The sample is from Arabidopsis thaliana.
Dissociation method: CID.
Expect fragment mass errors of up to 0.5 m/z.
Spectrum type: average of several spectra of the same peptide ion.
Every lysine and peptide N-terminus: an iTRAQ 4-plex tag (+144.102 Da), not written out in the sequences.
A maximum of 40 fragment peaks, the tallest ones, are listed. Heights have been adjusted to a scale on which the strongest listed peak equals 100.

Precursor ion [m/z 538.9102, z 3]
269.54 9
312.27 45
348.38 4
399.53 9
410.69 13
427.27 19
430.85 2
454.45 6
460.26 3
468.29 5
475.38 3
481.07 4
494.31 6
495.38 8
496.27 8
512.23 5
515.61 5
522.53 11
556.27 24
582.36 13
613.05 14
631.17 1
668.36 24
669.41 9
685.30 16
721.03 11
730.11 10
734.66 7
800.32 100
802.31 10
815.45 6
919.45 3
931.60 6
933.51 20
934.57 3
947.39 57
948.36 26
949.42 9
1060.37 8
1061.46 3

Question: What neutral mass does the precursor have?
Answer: Evaluating 3 × (m/z − 1.00728) gives 1613.709 Da.

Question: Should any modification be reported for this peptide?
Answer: Negative.

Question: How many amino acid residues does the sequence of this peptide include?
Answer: Residues: 11.

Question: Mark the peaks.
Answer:
800.32 b5
947.39 b6
312.27 y2
948.36 b6 13C
668.36 y5
427.27 y3
685.30 b4
613.05 y9++
721.03 b10++
669.41 y5 13C
1060.37 b7
815.45 y6

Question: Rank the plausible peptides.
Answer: MDYMDFIQDHR
Certainty: very strong

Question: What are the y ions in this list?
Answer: y2, y3, y5, y6 and y9.